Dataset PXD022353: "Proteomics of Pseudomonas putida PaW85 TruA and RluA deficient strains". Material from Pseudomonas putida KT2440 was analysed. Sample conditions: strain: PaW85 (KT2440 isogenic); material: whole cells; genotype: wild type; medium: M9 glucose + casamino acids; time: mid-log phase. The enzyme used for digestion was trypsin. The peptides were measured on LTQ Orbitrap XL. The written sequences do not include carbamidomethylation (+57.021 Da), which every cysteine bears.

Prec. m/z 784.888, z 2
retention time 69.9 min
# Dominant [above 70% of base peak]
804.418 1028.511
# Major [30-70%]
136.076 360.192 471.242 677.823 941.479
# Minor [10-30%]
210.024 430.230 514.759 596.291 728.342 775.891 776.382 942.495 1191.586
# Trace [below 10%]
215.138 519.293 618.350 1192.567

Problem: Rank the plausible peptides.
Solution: {"LTYYSHGEVAATTR": "confident"}

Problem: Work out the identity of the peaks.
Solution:
mz,ion
804.418,y(8)
1028.511,y(10)
136.076,Y immonium
941.479,y(9)
360.192,b(3)-H2O
677.823,y(12)^2
471.242,y(9)^2
596.291,y(11)^2
1191.586,y(11)
728.342,y(13)^2
776.382,precursor-NH3^2
775.891,precursor-H2O^2
514.759,y(10)^2
215.138,b(2)
1192.567,b(11)
519.293,y(5)
618.350,y(6)

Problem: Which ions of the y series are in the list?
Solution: y5, y6, y8, y9, y10, y11, y12 and y13.

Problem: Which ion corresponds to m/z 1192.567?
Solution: Ion b(11) is the peak at m/z 1192.567: the first 11 residues (LTYYSHGEVAA), charge 1+.

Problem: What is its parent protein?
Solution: AMP nucleosidase (amn, Q88DP5), residues 58 to 71.

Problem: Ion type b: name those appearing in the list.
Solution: b2 and b11.